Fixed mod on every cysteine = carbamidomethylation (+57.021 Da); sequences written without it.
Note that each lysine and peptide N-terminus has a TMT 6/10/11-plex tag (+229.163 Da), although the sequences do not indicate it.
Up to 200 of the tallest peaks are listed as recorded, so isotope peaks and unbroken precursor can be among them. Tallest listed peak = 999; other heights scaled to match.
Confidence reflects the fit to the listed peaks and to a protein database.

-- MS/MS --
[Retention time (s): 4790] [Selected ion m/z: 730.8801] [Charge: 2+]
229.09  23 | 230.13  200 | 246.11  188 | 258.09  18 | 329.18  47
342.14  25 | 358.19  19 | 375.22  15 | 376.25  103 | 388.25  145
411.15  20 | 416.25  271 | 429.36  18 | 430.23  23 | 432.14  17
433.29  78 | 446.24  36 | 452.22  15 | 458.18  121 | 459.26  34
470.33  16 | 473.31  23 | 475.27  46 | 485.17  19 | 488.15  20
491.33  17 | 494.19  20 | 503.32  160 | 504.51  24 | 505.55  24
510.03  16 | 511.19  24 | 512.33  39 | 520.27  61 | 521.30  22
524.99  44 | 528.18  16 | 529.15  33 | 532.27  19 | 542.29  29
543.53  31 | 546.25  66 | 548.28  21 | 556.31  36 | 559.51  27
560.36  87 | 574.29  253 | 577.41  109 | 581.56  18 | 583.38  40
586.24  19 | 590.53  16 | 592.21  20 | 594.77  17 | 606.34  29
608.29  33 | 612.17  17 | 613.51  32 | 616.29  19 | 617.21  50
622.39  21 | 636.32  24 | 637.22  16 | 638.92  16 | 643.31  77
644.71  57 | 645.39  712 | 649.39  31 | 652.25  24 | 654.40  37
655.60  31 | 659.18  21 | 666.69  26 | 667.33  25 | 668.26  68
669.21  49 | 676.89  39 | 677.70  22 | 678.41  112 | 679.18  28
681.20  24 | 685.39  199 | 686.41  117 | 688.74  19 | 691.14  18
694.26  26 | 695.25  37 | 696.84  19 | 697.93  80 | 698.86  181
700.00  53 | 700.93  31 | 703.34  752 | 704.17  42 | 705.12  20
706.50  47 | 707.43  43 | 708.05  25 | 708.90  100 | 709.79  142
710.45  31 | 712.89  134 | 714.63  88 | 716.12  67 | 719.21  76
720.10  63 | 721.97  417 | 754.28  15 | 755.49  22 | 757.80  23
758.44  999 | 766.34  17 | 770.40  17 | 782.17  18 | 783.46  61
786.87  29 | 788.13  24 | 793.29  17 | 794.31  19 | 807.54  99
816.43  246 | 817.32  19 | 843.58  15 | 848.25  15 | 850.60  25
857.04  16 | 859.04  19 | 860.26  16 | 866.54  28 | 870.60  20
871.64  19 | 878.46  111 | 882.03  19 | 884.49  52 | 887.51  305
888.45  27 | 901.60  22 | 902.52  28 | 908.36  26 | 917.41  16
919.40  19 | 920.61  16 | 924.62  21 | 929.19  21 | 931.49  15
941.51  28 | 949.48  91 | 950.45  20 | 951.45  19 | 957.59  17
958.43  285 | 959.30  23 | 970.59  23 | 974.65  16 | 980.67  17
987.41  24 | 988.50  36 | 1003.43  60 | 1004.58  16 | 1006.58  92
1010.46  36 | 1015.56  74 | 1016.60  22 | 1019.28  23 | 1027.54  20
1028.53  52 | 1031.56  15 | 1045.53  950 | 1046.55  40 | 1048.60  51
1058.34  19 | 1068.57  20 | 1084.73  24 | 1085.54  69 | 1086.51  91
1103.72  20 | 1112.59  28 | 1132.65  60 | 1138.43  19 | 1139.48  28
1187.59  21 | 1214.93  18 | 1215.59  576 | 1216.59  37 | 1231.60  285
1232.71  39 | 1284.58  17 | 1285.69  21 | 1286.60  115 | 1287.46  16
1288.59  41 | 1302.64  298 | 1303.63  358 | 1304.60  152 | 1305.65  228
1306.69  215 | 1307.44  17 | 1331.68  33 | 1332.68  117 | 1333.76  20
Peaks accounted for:
- y2+ +AR, 246.11
- y4+ +AE, 446.24
- y5+ +C, 606.34
- y6+ +P, 703.34
- y7+ +L, 816.43
- y8+ +A, 887.51
- y9+ +A, 958.43
- y10+ +S, 1045.53
- b1+ +W, 416.25
- b2+ +S, 503.32
- b3+ +A, 574.29
- b4+ +A, 645.39
- b5+ +L, 758.44
- b7+ +PC, 1015.56
- b8+ +A, 1086.51
- b9+ +E, 1215.59
- b10+ +A, 1286.60
- y6-H2O+, 685.39
- y10-NH3+, 1028.53
- b3-H2O+, 556.31
- b8-H2O+, 1068.57
- a1+, 388.25
- a2+, 475.27
- a3+, 546.25
- parent-H2O++, 721.97
- b2+ iso1, 504.51
- y6-H2O+ iso1, 686.41
- y6+ iso1, 704.17
- y7+ iso1, 817.32
- y8+ iso1, 888.45
- y9+ iso1, 959.30
- b7+ iso1, 1016.60
- y10+ iso1, 1046.55
- b9+ iso1, 1216.59
- b10+ iso1, 1287.46
Peptide: WSAALPCAEAR
Certainty: almost certain
Chemical formula: C61[13C]4H102N17[15N]O18S | Bond coverage: 10 of 10 | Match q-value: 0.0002

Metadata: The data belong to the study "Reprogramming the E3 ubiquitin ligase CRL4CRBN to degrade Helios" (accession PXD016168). Sampled organism(s): Homo sapiens. enzyme=trypsin. The instrument in this experiment was Orbitrap Fusion Lumos; ions were fragmented by CID. Fragment m/z values are accurate only to about 0.5.